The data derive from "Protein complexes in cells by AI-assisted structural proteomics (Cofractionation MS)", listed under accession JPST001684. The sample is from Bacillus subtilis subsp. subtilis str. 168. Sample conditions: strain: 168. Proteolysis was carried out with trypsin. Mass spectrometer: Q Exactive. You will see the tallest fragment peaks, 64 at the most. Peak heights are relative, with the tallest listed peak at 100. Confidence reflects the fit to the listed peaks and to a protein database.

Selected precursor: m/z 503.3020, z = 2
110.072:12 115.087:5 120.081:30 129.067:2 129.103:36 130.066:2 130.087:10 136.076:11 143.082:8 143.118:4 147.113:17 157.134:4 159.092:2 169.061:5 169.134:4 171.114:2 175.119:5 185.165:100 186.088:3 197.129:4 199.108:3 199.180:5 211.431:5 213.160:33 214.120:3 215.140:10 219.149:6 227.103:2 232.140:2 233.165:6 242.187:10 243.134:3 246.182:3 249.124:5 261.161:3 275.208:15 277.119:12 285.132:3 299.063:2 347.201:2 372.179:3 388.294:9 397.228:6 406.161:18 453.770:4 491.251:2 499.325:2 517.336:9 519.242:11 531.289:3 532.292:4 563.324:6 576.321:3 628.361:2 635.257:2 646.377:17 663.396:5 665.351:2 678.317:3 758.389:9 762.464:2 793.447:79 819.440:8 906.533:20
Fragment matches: immonium F (120.081), y1-H2O (129.103), y1-NH3 (130.087), y1 (147.113), a2 (185.165), b2 (213.160), internal EL-CO (215.140), internal LF-CO (233.165), internal LK (242.187), internal EL (243.134), internal FE-CO (249.124), internal LF (261.161), y2 (275.208), internal FE (277.119), internal EEL (372.179), y3 (388.294), y6 2+ (397.228), internal FEE (406.161), y7 2+ (453.770), y4-H2O (499.325), y4 (517.336), internal LFEE (519.242), y5 (646.377), y6 (793.447), y7 (906.533)
Peptide call: VLFEELKK (0.99)
PTMs: none; Molecular formula: C48H80N10O13; Theoretical neutral mass: 1004.5906 Da; Mass error: -1.2 ppm; Bond coverage: 7 of 7; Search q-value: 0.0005; From protein: D-alanine--D-alanyl carrier protein ligase (dltA, P39581); Location: 225-232; Measured neutral mass: 1004.589 Da